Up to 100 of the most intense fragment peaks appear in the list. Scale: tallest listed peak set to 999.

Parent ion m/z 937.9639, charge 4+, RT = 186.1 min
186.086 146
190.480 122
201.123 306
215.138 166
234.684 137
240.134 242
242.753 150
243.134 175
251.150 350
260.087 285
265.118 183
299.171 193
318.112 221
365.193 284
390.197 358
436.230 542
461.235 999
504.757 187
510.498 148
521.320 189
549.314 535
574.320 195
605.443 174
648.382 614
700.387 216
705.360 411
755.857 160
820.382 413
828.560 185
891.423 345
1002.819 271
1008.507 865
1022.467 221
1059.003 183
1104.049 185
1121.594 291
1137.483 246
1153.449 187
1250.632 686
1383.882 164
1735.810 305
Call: IHNAIVTSGDLEYEGSITIDKELLDMADMIANEK
Match probability: 0.99
Modifications: none; Molecular formula: C161H262N40O58S2; Intensity explained: 79%; Backbone bonds with an ion: 18 of 33; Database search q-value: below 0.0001; From protein: Aspartate 1-decarboxylase (panD, Q8KFS0); Residues: 10-43; Observed mass: 3747.826 Da
Annotated peaks:
- y(3), 390.197
- y(4), 461.235
- y(5), 574.320
- y(6), 705.360
- y(7), 820.382
- y(8), 891.423
- y(9), 1022.467
- y(10), 1137.483
- y(15), 1735.810
- y(20)++, 1104.049
- b(2), 251.150
- b(3), 365.193
- b(4), 436.230
- b(5), 549.314
- b(6), 648.382
- b(10), 1008.507
- b(10)++, 504.757
- b(11), 1121.594
- b(12), 1250.632
- a(5), 521.320
- int NA, 186.086
- int VT, 201.123
- int IT, 215.138
- int LE, 243.134
- int SGD, 260.087
- int NAI, 299.171
- int DMA, 318.112

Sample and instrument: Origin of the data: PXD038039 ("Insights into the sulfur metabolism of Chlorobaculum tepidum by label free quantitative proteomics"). The origin of the sample is Chlorobaculum tepidum TLS. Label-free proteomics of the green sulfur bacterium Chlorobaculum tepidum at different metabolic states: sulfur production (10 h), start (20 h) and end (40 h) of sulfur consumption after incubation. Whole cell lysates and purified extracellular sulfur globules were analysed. Conditions of this sample: material: whole cell lysate; time: 20 hours post incubation. Digestion was done with trypsin. Note that fragmentation was by HCD.